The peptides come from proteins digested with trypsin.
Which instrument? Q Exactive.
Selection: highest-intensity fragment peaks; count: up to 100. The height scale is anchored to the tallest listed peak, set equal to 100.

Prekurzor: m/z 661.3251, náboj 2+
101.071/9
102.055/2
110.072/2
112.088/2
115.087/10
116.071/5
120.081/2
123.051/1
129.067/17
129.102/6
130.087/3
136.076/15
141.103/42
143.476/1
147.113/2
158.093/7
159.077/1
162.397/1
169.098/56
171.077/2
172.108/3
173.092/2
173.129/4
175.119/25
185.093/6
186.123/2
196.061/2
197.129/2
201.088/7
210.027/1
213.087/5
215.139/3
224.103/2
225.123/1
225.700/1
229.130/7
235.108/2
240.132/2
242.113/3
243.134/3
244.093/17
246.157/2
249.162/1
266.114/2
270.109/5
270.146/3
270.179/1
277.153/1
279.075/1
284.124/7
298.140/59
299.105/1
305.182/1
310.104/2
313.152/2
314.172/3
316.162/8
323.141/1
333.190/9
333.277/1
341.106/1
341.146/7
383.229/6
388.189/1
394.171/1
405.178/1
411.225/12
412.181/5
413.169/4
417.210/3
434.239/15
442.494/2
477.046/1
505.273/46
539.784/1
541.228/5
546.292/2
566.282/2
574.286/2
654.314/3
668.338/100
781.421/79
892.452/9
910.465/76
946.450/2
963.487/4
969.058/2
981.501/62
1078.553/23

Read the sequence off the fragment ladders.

The 2+ precursor at m/z 661.3251 corresponds to a neutral mass of 1320.636 Da.

y series, read from the C-terminus, beginning at water plus a proton (19.018):
y1 175.119: +156.101 = R
y2 246.157: +71.038 = A
y3 333.190: +87.033 = S
y4 434.239: +101.049 = T
y5 505.273: +71.034 = A
y6 668.338: +163.065 = Y
y7 781.421: +113.083 = L/I
y8 910.465: +129.044 = E
y9 981.501: +71.036 = A
y10 1078.553: +97.052 = P
Final y -> MH+: 243.09 = a gap that may be D + Q, or E + N, or G + W (this step gives no order)

With a proton (1.007) as the starting point, the b ladder from the N-terminus reads:
b? 129.067: +128.060 = a gap that may be Q, or A + G (this step gives no order)
b? 244.093: +115.026 = D
b? 341.146: +97.053 = P
b? 412.181: +71.035 = A
b? 541.228: +129.047 = E
b? 654.314: +113.086 = L/I

These singly charged ions give only part of the sequence: <128.060>DPAELYATSAR. L = Leu or Ile.

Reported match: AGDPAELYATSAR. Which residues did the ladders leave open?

128.060: AG, 128.059 by calculation
Total: 1320.631 Da calculated, 1320.636 Da from the precursor.

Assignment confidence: near certain
Assigned peaks: 101.071 [a2], 102.055 [imm. E], 112.088 [imm. R-NH3], 129.067 [b2], 136.076 [imm. Y], 141.103 [internal-PA-CO], 158.093 [y1-NH3], 159.077 [internal-SA], 169.098 [internal-PA], 173.092 [internal-AT], 175.119 [y1], 185.093 [internal-DP-CO], 201.088 [internal-AE], 213.087 [internal-DP], 215.139 [internal-EL-CO], 225.123 [internal-EL-H2O], 229.130 [y2-NH3], 235.108 [internal-YA], 243.134 [internal-EL], 244.093 [b3], 246.157 [y2], 249.162 [internal-LY-CO], 270.109 [internal-GDP], 277.153 [internal-LY], 284.124 [internal-DPA], 298.140 [internal-PAE], 313.152 [a4], 314.172 [internal-AEL], 316.162 [y3-NH3], 333.190 [y3], 341.146 [b4], 394.171 [b5-H2O], 411.225 [internal-PAEL], 412.181 [b5], 413.169 [internal-DPAE], 417.210 [y4-NH3], 434.239 [y4], 505.273 [y5], 539.784 [y10++], 541.228 [b6], 574.286 [internal-PAELY], 654.314 [b7], 668.338 [y6], 781.421 [y7], 892.452 [y8-H2O], 910.465 [y8], 963.487 [y9-H2O], 981.501 [y9], 1078.553 [y10]